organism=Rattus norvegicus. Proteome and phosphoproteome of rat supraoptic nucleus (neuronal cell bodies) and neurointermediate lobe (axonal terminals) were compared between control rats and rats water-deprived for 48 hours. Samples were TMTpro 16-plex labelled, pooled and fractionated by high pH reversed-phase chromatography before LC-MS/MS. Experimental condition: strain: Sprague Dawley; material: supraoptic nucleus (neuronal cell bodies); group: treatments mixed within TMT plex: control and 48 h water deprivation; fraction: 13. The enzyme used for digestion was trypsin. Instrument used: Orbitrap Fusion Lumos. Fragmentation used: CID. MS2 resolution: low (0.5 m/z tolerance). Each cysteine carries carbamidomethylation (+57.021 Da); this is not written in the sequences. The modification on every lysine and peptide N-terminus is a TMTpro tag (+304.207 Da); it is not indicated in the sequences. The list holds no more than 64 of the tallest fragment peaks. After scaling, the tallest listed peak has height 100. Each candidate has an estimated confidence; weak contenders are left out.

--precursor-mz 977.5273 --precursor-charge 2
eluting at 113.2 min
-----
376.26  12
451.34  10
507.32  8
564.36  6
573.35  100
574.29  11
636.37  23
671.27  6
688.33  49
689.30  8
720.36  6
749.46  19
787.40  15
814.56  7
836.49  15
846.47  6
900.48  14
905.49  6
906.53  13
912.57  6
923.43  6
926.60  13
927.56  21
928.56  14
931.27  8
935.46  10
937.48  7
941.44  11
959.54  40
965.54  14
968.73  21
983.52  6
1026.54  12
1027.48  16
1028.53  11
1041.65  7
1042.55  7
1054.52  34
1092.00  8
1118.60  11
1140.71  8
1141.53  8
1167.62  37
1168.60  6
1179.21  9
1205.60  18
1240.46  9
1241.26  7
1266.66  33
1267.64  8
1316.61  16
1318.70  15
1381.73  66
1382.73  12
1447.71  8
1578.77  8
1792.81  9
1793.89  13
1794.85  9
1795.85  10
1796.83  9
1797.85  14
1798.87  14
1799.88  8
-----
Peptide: AMELSFALVN(+0.98)GNNIR
Est. probability: 98%
Mods: deamidation on N10 | Molecular formula: C79[13C]7H141N21[15N]2O26S | Mass error: +4.4 ppm | Matched intensity: 61% | Bonds covered: 10 of 14 | Species: Rattus norvegicus | Observed mass: 1953.040 Da | Order not shown by the fragments: G11-R15
Marked peaks:
* 573.35 = y5
* 1381.73 = b10
* 688.33 = y6
* 1167.62 = b8
* 1054.52 = b7
* 1266.66 = b9
* 636.37 = b3
* 968.73 = precursor-H2O²⁺
* 749.46 = b4
* 1205.60 = y11
* 1318.70 = y12
* 836.49 = b5
* 787.40 = y7
* 965.54 = b6-H2O
* 900.48 = y8
* 376.26 = b1
* 1026.54 = a7
* 1382.73 = b10 isotope
* 574.29 = y5 isotope
* 1118.60 = y10
* 689.30 = y6 isotope
* 1578.77 = y14
* 1267.64 = b9 isotope
* 507.32 = b2
* 1447.71 = y13
* 983.52 = b6
* 671.27 = y6-NH3
* 1168.60 = b8 isotope